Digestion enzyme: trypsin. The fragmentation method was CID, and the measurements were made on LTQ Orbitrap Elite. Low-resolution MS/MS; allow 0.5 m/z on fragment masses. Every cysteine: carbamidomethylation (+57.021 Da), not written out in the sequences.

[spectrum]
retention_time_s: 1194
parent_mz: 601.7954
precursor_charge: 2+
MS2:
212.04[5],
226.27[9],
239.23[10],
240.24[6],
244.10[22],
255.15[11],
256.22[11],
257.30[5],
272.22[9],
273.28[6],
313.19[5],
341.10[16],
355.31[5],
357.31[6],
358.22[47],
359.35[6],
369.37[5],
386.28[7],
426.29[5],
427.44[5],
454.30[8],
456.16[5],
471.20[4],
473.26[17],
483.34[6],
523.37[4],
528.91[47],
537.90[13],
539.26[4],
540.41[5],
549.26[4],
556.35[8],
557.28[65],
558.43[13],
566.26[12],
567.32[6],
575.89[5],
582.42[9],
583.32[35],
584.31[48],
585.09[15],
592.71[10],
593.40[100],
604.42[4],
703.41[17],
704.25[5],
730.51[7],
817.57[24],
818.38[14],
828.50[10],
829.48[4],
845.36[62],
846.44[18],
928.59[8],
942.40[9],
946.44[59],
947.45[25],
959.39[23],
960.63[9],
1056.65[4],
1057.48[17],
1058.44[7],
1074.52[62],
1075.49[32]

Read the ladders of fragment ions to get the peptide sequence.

From precursor m/z 601.7954 and charge 2+, the neutral mass comes to 1201.576 Da.

y ladder as read from the C-terminus, with water plus a proton (19.018) as the base:
y2 244.10: +225.08 = a gap, perhaps K/Q + P
y4 473.26: +229.16 = a gap, perhaps D + N, or K/Q + T
y5 604.42: +131.16 = M
y6 703.41: +98.99 = V
y8 946.44: +243.03 = a gap, perhaps D + K/Q, or E + N, or G + W, or R + S
y9 1074.52: +128.08 = K/Q
What remains between the final y ion and the whole peptide (MH+)? 128.06 = K/Q

Start at 1.007 (a proton) and follow the b series from the N-terminus:
b? 386.28: +385.27 = a gap, left open
b? 730.51: +344.23 = a gap, left open
b? 845.36: +114.85 = D
b? 959.39: +114.03 = N
Going from the last b ion to the whole peptide (MH+ minus water): 225.18 = a gap, perhaps K/Q + P

Across the two ladders, b 386.28 to the complement of y 946.44: 129.13 = E
Across the two ladders, b 386.28 to the complement of y 703.41: 113.90 = N

The steps fix (K/Q)(K/Q)ENVMDN<225.08>, where a mass stands for residues that they leave open.

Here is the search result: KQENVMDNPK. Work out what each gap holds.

Gap 225.08 -> PK (225.148)
Calculated mass 1201.576 Da; observed 1201.576 Da.

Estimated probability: 0.99
Peak labels:
b2-H2O	239.23
y2	244.10
y3-NH3	341.10
y3 or a3	358.22
b3	386.28
y4-NH3	456.16
y4	473.26
b4-NH3	483.34
b9 2+ or y9-H2O 2+	528.91
y9 2+	537.90
precursor-H2O 2+	592.71
y5	604.42
y6	703.41
y6 isotope	704.25
b6	730.51
b7	845.36
b7 isotope	846.44
b8-NH3	942.40
y8	946.44
y8 isotope	947.45
b8	959.39
y9-NH3	1057.48
y9-NH3 isotope	1058.44
y9	1074.52
y9 isotope	1075.49